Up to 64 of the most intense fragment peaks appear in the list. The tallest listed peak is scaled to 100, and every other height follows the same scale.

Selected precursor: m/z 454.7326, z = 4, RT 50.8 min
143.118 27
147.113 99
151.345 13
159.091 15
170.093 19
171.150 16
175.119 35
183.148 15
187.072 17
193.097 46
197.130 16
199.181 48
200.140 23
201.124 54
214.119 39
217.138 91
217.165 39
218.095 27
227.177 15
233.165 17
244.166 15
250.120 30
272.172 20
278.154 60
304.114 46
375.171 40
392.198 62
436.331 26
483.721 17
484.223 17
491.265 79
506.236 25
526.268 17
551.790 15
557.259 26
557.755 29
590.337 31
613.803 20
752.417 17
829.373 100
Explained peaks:
147.113 → y1
278.154 → y2
392.198 → y3
491.265 → y4
590.337 → y5
506.236 → b3
829.373 → b5
483.721 → b6 2+
557.259 → b7 2+
613.803 → b8 2+
375.171 → y3-NH3
193.097 → a1
214.119 → int VN
159.091 → W immonium
484.223 → b6 2+ 13C
557.755 → b7 2+ 13C
Best match: [Carbamidomethyl]-YREWHHFLVVNMK
Estimated probability: 65%
Alternative assignments: YRE[Carbamidomethyl]WHHFLVVNMK (confidence 5%)
The doubt is over which residue is modified.

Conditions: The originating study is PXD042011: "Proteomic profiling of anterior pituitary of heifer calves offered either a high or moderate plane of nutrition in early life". The sample originates from Bos taurus. Experimental condition: material: anterior pituitary; time: 21 weeks of age. Protease: trypsin. Run on Q Exactive HF, fragmented with HCD.